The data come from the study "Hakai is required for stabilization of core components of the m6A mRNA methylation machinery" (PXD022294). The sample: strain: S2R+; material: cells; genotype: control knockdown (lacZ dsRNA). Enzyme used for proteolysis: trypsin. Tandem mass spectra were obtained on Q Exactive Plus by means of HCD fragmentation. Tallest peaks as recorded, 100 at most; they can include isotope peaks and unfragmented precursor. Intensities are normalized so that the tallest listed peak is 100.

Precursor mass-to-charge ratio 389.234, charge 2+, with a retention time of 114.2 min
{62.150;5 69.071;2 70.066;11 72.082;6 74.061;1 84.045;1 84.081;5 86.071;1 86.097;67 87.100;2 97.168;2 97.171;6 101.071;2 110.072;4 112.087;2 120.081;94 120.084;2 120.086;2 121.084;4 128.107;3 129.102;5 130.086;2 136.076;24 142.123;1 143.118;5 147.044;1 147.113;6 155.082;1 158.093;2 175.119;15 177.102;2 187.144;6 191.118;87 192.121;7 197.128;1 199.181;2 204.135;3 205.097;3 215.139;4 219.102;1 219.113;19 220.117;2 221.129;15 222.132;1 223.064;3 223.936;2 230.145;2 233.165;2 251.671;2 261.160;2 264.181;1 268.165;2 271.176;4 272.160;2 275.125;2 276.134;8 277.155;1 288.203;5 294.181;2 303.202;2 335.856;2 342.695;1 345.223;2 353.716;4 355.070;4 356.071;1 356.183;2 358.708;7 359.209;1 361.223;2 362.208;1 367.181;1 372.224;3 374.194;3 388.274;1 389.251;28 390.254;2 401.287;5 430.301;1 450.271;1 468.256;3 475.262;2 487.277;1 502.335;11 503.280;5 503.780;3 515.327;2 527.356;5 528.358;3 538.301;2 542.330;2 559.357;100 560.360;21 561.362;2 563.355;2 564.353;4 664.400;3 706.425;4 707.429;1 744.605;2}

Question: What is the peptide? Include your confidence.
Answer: AFGITIR
Chance of being right: 0.95

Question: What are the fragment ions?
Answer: Imm-T 74.061; Imm-L/I 86.097; Imm-L/I iso1 87.100; Imm-R-NH3 112.087; Imm-F 120.081; Imm-F iso1 121.084; y1-NH3 158.093; y1 175.119; internal-FG-CO 177.102; internal-IT-CO 187.144; a2 191.118; a2 iso1 192.121; internal-IT-H2O 197.128; internal-FG 205.097; internal-IT 215.139; b2 219.113; b2 iso1 220.117; y4(2+) 251.671; y2-NH3 271.176; internal-GIT 272.160; b3 276.134; y2 288.203; y6(2+) 353.716; y3-NH3 372.224; y4 502.335; y5-NH3 542.330; y5 559.357; y5 iso1 560.360; y5 iso2 561.362; y6 706.425; y6 iso1 707.429
Apparently also in the isolation window: HHVLLYLIR (3+), giving b2 275.125; b3 374.194; y3 401.287; b4 487.277; y4 564.353